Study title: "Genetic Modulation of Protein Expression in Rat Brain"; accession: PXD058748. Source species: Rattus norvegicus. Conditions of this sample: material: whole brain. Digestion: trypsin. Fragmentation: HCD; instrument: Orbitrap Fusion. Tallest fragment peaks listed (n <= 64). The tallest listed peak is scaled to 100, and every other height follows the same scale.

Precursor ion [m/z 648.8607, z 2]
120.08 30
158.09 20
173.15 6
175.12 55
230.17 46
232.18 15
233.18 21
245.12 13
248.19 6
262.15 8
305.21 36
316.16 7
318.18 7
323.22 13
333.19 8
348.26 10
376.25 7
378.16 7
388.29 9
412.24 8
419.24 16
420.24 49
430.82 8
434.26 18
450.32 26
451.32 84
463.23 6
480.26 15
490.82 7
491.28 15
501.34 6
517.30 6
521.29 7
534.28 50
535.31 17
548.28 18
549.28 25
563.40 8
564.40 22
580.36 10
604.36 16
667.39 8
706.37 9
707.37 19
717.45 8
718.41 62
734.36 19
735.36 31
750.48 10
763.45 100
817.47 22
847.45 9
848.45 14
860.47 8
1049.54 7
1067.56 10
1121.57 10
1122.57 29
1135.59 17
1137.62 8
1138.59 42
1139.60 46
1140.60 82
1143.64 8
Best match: [TMTpro]-GGDIAVFASR
Match confidence: probable, 90%
Mods: a TMTpro tag on the N-terminus; Chemical formula: C51[13C]7H94N14[15N]2O17; Calculated monoisotopic mass: 1295.7158 Da; Share of listed intensity explained: 33%; Backbone bonds with an ion: 6 of 9; Measured neutral mass: 1295.707 Da
Ions assigned:
120.08 30 imm F
158.09 20 y1-NH3
173.15 6 ?
175.12 55 y1
230.17 46 ?
232.18 15 ?
233.18 21 ?
245.12 13 y2-NH3
248.19 6 ?
262.15 8 y2
305.21 36 cleaved tag
316.16 7 y3-NH3
318.18 7 internal AVF
323.22 13 ?
333.19 8 y3
348.26 10 ?
376.25 7 ?
378.16 7 ?
388.29 9 ?
412.24 8 ?
419.24 16 ?
420.24 49 ?
430.82 8 ?
434.26 18 ?
450.32 26 ?
451.32 84 ?
463.23 6 y4-NH3
480.26 15 y4
490.82 7 ?
491.28 15 ?
501.34 6 ?
517.30 6 ?
521.29 7 ?
534.28 50 b3
535.31 17 ?
548.28 18 ?
549.28 25 ?
563.40 8 ?
564.40 22 ?
580.36 10 ?
604.36 16 ?
667.39 8 ?
706.37 9 ?
707.37 19 ?
717.45 8 ?
718.41 62 b5
734.36 19 ?
735.36 31 ?
750.48 10 ?
763.45 100 y7
817.47 22 b6
847.45 9 ?
848.45 14 ?
860.47 8 y8-H2O
1049.54 7 ?
1067.56 10 ?
1121.57 10 ?
1122.57 29 ?
1135.59 17 ?
1137.62 8 ?
1138.59 42 ?
1139.60 46 ?
1140.60 82 ?
1143.64 8 ?